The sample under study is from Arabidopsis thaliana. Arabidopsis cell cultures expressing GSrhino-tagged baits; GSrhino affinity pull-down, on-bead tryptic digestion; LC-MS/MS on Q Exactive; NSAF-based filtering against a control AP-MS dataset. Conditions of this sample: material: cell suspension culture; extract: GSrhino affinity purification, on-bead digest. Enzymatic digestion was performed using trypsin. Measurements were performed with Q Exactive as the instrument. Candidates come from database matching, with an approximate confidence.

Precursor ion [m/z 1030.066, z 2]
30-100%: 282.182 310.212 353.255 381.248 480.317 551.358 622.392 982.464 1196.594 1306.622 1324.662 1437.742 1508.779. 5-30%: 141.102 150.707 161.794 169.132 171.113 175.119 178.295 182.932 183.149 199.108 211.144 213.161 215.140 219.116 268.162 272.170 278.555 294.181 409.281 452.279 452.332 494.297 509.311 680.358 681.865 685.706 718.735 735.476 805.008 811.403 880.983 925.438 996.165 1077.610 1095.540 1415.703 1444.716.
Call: APLVVAAIQTLGNMGESLFK, 0.99
Molecular formula: C93H155N23O27S
Share of listed intensity explained: 76%
Bonds covered: 14 of 19
Observed mass: 2058.117 Da
Order taken from the database: A1-L3, G15-E16, S17-L18, F19-K20
Ions assigned:
141.102	a2
171.113	VA internal
183.149	PL-CO internal
211.144	PL internal
213.161	LV internal
215.140	TL internal
282.182	b3
294.181	y2
310.212	PLV internal
353.255	a4
381.248	b4
409.281	PLVV internal
480.317	b5
494.297	y4
551.358	b6
622.392	b7
680.358	y6
735.476	b8
811.403	y7
925.438	y8
982.464	y9
1095.540	y10
1196.594	y11
1324.662	y12
1437.742	y13
1508.779	y14